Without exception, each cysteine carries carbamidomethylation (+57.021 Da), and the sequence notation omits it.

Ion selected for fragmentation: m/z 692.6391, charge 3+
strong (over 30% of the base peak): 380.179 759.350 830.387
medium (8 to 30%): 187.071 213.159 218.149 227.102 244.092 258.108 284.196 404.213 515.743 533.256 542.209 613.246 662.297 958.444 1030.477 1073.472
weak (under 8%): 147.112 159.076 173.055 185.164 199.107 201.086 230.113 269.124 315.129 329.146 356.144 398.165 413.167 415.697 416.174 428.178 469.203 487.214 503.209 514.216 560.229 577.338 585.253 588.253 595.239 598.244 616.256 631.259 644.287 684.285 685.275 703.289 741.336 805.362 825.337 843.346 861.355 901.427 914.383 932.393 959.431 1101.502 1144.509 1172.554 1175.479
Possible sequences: {"AGEASAESTGAADGAAPEEGEAK": "high, 99%"}
Modified residues: none
Mass error: +1.3 ppm
Bond coverage: 18 of 22
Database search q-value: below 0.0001
Protein: Brain acid soluble protein 1 (Basp1, Q91XV3)
Species: Mus musculus
Observed mass: 2074.895 Da
Stretches of unproven order: A1-E3, T9-G10, G20-E21
Labelled peaks:
* 759.350 = y7
* 380.179 = y7++
* 830.387 = y8
* 258.108 = b3
* 533.256 = y5
* 958.444 = y10
* 542.209 = int. PEEGE
* 662.297 = y6
* 244.092 = int. ADG
* 404.213 = y4
* 613.246 = int. PEEGEA
* 1073.472 = y11
* 218.149 = y2
* 187.071 = int. GE
* 227.102 = int. PE
* 932.393 = b11
* 616.256 = b7
* 356.144 = int. PEE
* 329.146 = b4
* 201.086 = int. EA
* 398.165 = b5-H2O
* 315.129 = int. GAAD
* 901.427 = y9
* 1175.479 = b14
* 861.355 = b10
* 416.174 = b5
* 843.346 = b10-H2O
* 741.336 = y7-H2O
* 914.383 = b11-H2O
* 469.203 = b6-H2O
* 598.244 = b7-H2O
* 487.214 = b6
* 199.107 = int. PE-CO
* 413.167 = int. PEEG
* 173.055 = int. DG
* 1144.509 = y12
* 147.112 = y1
* 415.697 = y8++
* 230.113 = a3
* 159.076 = int. AS
* 703.289 = b8
* 685.275 = b8-H2O
* 644.287 = y6-H2O

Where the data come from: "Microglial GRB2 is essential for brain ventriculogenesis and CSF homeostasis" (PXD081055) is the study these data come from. The biological material was derived from Mus musculus. The sample: material: whole brain; genotype: wild type (Grb2 fl/fl control). Proteins were subjected to digestion with trypsin. Recorded with HCD fragmentation (instrument: Q Exactive Plus).